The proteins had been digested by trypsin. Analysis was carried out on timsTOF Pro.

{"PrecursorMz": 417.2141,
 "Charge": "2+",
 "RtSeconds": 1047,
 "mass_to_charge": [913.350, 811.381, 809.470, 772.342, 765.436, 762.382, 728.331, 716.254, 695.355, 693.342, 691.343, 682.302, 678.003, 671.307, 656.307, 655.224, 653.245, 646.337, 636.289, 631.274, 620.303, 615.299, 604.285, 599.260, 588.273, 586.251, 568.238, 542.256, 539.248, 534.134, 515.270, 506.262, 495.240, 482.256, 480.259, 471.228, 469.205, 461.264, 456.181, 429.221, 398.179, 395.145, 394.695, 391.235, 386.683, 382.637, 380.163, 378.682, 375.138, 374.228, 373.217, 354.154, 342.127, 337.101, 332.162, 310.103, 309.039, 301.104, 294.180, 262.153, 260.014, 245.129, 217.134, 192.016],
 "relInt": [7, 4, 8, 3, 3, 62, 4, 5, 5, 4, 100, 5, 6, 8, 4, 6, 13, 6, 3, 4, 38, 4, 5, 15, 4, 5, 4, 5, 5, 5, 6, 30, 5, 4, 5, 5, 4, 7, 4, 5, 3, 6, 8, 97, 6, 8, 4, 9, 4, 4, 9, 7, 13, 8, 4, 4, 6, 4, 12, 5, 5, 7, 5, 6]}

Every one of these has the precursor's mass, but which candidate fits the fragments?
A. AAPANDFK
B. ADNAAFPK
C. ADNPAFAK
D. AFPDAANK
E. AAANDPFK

Best fit: E

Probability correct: 99%
Identified fragments: y2 (294.180) | y3 (391.235) | y4 (506.262) | y5 (620.303) | y6 (691.343) | y7 (762.382) | internal PF-CO (217.134) | internal PF (245.129)